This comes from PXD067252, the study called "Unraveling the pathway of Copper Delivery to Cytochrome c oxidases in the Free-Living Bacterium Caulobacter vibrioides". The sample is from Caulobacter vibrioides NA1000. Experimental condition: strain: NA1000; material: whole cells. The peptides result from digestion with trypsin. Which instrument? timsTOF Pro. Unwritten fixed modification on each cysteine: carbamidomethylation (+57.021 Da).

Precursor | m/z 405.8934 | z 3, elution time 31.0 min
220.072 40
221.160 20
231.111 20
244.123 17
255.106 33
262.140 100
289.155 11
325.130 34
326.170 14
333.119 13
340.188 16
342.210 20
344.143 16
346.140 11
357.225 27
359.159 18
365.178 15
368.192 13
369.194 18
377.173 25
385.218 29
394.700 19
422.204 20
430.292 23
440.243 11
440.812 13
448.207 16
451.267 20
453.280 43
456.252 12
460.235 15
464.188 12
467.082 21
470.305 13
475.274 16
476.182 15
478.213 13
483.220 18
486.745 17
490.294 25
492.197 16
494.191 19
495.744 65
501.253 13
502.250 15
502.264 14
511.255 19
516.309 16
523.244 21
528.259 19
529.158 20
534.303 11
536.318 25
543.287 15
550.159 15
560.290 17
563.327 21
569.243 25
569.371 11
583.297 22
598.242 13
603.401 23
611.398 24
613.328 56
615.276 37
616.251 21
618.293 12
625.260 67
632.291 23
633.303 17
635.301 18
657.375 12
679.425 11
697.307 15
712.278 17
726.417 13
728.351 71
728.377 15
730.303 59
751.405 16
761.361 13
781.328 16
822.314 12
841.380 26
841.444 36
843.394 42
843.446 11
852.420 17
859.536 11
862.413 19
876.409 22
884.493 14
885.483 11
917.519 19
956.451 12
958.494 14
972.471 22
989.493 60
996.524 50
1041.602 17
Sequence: LILDRLDDDK
Conf.: strong
Modified residues: none
Formula: C52H90N14O19
Precursor error: +6.3 ppm
Intensity explained: 14%
Cleavages seen: 6 of 9
Taxon: Caulobacter vibrioides
Observed mass: 1214.658 Da
Order not shown by the fragments: D4-R5, D9-K10
Matched peaks:
262.140 y2
359.159 y3-H2O
377.173 y3
486.745 y8-NH3^2
492.197 y4
543.287 y9-NH3^2
611.398 b5
876.409 y7
972.471 y8-NH3
989.493 y8